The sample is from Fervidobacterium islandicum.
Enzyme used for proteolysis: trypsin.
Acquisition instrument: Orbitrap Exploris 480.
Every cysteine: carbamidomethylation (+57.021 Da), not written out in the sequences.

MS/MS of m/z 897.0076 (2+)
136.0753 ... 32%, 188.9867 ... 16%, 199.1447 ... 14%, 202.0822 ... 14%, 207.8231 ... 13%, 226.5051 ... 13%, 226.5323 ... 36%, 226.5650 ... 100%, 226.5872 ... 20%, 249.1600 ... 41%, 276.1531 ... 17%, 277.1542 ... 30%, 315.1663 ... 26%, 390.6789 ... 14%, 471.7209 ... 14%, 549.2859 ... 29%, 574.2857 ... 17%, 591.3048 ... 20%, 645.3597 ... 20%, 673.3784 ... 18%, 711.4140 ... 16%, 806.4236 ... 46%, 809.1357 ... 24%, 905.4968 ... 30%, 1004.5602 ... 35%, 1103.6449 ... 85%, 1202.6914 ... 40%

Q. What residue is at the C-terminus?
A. K = lysine.

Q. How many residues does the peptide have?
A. The peptide has 17 residues.

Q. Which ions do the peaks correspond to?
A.
y2	276.1531
y5	549.2859
y8	806.4236
y9	905.4968
y10	1004.5602
y11	1103.6449
y12	1202.6914
b2	277.1542
b5	591.3048
b5-NH3	574.2857
a2	249.1600
internal VV	199.1447
internal SN	202.0822
internal LSN	315.1663
immonium Y	136.0753

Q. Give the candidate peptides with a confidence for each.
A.
  YLSNLVVVVGTVSSVEK, high

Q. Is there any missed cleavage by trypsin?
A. Zero.

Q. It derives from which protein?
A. Nucleotide-binding protein (NA23_10025, A0AAI8CLE2), residues 121 to 137.

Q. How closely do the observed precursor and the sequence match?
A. Theoretical m/z 897.0064; mass error +1.4 ppm.